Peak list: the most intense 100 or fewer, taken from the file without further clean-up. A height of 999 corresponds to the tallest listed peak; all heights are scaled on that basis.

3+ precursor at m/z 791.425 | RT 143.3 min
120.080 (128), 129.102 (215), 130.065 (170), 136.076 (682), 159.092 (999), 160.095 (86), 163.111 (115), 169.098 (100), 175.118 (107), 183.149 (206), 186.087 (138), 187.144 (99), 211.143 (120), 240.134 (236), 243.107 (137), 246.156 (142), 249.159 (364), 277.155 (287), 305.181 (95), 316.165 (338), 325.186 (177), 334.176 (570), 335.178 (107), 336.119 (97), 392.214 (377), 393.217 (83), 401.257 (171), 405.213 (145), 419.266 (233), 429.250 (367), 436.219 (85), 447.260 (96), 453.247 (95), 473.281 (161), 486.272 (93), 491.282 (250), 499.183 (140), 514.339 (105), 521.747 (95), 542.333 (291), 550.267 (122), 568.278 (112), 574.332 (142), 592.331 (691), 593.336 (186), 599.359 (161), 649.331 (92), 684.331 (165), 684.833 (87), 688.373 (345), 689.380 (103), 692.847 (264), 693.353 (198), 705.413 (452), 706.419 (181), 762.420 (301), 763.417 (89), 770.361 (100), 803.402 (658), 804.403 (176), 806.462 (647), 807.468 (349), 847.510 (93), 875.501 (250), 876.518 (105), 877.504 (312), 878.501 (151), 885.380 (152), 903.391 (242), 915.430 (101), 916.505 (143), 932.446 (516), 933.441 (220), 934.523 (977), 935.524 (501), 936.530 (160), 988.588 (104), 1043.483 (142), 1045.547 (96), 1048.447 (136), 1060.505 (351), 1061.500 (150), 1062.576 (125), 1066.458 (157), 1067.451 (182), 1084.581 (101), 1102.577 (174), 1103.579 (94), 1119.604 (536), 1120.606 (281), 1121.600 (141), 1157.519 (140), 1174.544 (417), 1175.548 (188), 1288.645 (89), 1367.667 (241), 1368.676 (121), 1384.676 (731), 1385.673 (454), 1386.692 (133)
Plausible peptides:
1) YLGLPAFLLPLNQEDNTNLAR	0.99
Mods: none
Elemental formula: C108H170N28O32
Bonds covered: 15 of 20
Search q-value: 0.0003
Source protein: Protein arginine N-methyltransferase 5 (PRMT5, O14744)
Position in protein: 116-136
Observed mass: 2371.253 Da
Cleavage: one end was not made by the enzyme
Residues the ladder does not order: Y1-L2, P5-F7, P10-L11, N18-L19
Ions assigned: 1384.676 y12; 136.076 Imm-Y; 803.402 y7; 334.176 b3; 932.446 y8; 1385.673 y12 iso1; 1174.544 y10; 429.250 b4-H2O; 249.159 a2; 1060.505 y9; 688.373 y6; 316.165 b3-H2O; 762.420 b7; 542.333 int(PAFLL); 277.155 b2; 692.847 y12++; 875.501 b8; 1367.667 y12-NH3; 419.266 a4; 933.441 y8 iso1; 183.149 int(LP-CO); 693.353 y12++ iso1; 1175.548 y10 iso1; 325.186 int(PLN); 804.403 y7 iso1; 684.331 y12-NH3++; 473.281 y4; 1061.500 y9 iso1; 246.156 y2; 574.332 y5; 1043.483 y9-NH3; 1157.519 y10-NH3; 243.107 int(NQ); 120.080 Imm-F; 1368.676 y12-NH3 iso1; 211.143 int(LP); 335.178 b3 iso1; 175.118 y1; 988.588 b9; 689.380 y6 iso1; 169.098 int(PA); 447.260 b4; 521.747 y9-H2O++; 453.247 int(PLNQ); 847.510 a8; 763.417 b7 iso1; 684.833 y12-NH3++ iso1

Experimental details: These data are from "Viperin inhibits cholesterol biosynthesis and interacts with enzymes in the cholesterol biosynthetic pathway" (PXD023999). In terms of species, the sample is from Homo sapiens. The sample: strain: HEK293T; material: cells; genotype: 3x-FLAG empty vector; treatment: anti-FLAG pull-down; extract: anti-FLAG immunoprecipitation. The digestion used trypsin. Note that the data were acquired on Orbitrap Fusion with HCD fragmentation.